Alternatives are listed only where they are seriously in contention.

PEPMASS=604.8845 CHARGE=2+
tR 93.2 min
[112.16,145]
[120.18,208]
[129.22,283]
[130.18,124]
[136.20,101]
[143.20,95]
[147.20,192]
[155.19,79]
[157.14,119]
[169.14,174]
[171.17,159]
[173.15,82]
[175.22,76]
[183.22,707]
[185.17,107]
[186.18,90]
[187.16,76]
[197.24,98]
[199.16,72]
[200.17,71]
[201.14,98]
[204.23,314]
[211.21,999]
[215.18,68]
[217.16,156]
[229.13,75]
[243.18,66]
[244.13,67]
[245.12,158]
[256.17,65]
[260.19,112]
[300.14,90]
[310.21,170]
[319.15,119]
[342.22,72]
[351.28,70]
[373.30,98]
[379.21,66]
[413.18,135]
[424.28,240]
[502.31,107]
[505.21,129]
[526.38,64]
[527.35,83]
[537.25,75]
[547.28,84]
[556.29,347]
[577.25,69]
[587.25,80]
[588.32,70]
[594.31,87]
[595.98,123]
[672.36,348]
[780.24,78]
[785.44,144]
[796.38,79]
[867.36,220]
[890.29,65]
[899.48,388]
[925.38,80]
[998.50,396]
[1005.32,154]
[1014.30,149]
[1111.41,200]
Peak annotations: 112.16 [a1+], 147.20 [y1+], 183.22 [a2+], 211.21 [b2+], 243.18 [y2-NH3+], 260.19 [y2+], 310.21 [b3+], 373.30 [y3+], 424.28 [b4+], 502.31 [y4+], 526.38 [y10-H2O++], 537.25 [b5+], 577.25 [b6-NH3+], 594.31 [b6+], 595.98 [prec-H2O++], 672.36 [y6+], 785.44 [y7+], 899.48 [y8+], 998.50 [y9+]
Top hit: [Delta:H(2)C(2)]-LAVNIGLEILK
Assignment confidence: fairly high
Monoisotopic mass: 1207.7540 Da; Precursor error: +0.4 ppm; Residues whose order the peaks leave open: L1-A2

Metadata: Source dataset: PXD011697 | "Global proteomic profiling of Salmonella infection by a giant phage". Organism of origin: Salmonella phage SPN3US. The sample: material: cells; medium: M9CA medium with glucose. The sample was digested using trypsin. Which instrument? Orbitrap Fusion Lumos. Fragment m/z values are accurate only to about 0.5.